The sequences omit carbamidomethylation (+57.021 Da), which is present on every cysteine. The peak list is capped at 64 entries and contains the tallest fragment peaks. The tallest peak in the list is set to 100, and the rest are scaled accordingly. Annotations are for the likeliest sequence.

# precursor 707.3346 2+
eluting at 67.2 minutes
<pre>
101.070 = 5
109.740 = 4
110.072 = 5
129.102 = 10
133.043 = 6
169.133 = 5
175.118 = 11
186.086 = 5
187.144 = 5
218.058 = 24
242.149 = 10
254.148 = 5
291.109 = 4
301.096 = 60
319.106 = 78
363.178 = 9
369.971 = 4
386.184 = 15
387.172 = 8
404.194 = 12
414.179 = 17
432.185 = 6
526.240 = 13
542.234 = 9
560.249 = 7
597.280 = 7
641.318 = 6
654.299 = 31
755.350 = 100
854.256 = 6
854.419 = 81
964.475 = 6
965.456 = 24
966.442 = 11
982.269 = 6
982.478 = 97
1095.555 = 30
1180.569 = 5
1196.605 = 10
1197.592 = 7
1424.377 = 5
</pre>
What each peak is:
ion	m/z
y7	755.35
y9	982.48
y8	854.42
b3	319.11
b3-H2O	301.10
y6	654.30
y10	1095.56
b2	218.06
y9-NH3	965.46
b4-H2O	414.18
y4	526.24
a4	404.19
y1	175.12
y11	1196.61
internal-IQ	242.15
b5-H2O	542.23
y3	363.18
y5	597.28
b5	560.25
a1	133.04
b4	432.19
y9-H2O	964.48
Imm-Q	101.07
a3	291.11
Candidate: CGTIQVTGAYGMR
Conf.: 99%
Molecular formula: C58H96N18O19S2 | Monoisotopic mass: 1412.6541 Da | Intensity explained: 86% | Bond coverage: 10 of 12 | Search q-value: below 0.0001 | Protein match: Probable NAD alcohol dehydrogenase (BATR1942_01965, A0ABN3Z5W8) | Protein positions: 291-303 | Measured neutral mass: 1412.655 Da | Order not shown by the fragments: C1-G2, G11-M12

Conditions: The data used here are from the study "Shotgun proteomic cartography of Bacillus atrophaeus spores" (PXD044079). Source species: Bacillus atrophaeus ATCC 9372. Shotgun proteomics was used to catalogue the proteome of Bacillus atrophaeus spores, a biological indicator used to test decontamination procedures. Four spore protein samples were analysed. Peptides were generated by digestion with trypsin. Acquisition instrument: Q Exactive HF.